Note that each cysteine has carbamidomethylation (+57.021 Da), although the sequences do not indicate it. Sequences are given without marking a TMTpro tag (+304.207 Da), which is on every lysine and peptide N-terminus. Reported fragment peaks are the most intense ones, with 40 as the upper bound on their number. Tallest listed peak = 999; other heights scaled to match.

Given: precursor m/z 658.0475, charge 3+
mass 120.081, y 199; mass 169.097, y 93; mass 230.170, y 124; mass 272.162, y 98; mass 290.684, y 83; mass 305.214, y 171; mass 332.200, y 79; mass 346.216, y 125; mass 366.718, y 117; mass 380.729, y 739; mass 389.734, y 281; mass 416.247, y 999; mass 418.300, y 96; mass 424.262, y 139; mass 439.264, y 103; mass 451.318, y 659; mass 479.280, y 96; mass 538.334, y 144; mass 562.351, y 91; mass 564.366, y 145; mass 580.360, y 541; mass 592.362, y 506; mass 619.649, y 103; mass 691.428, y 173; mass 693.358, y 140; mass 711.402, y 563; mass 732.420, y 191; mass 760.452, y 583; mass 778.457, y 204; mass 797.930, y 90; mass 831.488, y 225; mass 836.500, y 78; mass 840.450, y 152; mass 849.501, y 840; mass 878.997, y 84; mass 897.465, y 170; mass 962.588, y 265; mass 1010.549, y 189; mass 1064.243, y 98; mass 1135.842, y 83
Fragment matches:
internal-SAL: 272.16
y2++: 290.68
intact tag: 305.21
y1: 451.32
b2: 479.28
y2-H2O: 562.35
a3: 564.37
y2: 580.36
b3: 592.36
b4: 691.43
y3: 711.40
b5-H2O: 760.45
b5: 778.46
b6-H2O: 831.49
y4: 840.45
b6: 849.50
y5: 897.47
b7: 962.59
y6: 1010.55
Best hit: SSLVSALLGEMEK (confident, 99%)
PTMs: only the fixed ones
Molecular formula: C74[13C]14H152N16[15N]4O27S
Intensity explained: 58%
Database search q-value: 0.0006
Source protein: ATP-binding cassette sub-family C member 3 (ABCC3, O15438)
Precursor neutral mass: 1971.121 Da
Order taken from the database: S1-S2

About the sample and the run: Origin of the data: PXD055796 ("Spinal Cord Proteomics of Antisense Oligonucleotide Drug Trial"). Sampled organism(s): Homo sapiens. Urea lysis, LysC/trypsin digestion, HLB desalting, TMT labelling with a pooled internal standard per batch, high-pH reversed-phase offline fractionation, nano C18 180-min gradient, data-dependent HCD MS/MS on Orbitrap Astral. Conditions of this sample: run type: fraction series; material: spinal cord tissue; extract: high-pH reversed-phase peptide fraction; fraction: 24. Proteolysis: trypsin. The instrument was Orbitrap Astral, and the fragmentation method was HCD.